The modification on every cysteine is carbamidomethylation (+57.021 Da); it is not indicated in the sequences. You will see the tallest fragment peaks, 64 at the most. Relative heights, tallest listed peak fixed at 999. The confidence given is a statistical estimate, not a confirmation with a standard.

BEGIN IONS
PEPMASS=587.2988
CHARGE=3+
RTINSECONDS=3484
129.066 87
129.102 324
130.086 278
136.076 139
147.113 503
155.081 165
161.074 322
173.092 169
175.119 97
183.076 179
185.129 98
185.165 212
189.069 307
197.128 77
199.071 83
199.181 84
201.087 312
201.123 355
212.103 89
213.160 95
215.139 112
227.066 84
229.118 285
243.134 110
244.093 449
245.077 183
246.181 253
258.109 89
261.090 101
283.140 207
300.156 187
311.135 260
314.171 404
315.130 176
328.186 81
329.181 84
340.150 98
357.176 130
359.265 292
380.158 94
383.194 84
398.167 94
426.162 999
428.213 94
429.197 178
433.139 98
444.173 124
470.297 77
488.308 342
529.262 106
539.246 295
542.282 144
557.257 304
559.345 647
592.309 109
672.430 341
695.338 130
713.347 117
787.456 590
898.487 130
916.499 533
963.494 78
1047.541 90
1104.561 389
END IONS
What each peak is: 129.066 internal AG, 129.102 y1-18, 130.086 y1-17, 147.113 y1, 161.074 internal GM-28, 173.092 a2, 183.076 b2-18, 185.129 internal LA, 185.165 internal LV-28, 189.069 internal GM, 201.087 b2, 201.123 internal DL-28, 213.160 internal LV, 215.139 internal EL-28, 227.066 internal ED-18, 229.118 internal DL, 243.134 internal EL, 244.093 internal GAD, 245.077 internal ED, 246.181 y2, 258.109 b3, 261.090 internal ME, 300.156 internal ADL, 311.135 b4-18, 314.171 internal LAE, 315.130 internal AGAD, 328.186 internal DLV, 357.176 internal GADL, 359.265 y3, 426.162 b5-18, 429.197 internal EDLA, 433.139 internal GMED, 444.173 b5, 470.297 y4-18, 488.308 y4, 529.262 a6, 539.246 b6-18, 557.257 b6, 559.345 y5, 672.430 y6, 695.338 b8-18, 713.347 b8, 787.456 y7, 898.487 y8-18, 916.499 y8, 1047.541 y9, 1104.561 y10
Possible identities:
1) EAGADLVGMEDLAELVK [0.99]
Formula: C75H126N18O28S; Theoretical neutral mass: 1758.8710 Da; Intensity explained: 87%; Organism: Aliivibrio salmonicida; Neutral mass: 1758.875 Da; Order taken from the database: E1-A2, A4-D5

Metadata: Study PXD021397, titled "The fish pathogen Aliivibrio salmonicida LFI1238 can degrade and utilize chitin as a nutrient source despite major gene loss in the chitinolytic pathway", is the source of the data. The origin of the sample is Aliivibrio salmonicida LFI1238. Recorded for this sample: strain: LFI1238; medium: minimal medium with 1% beta-chitin as sole carbon source; time: mid-exponential phase. Protease used: trypsin. Fragmentation: HCD; instrument: Q Exactive.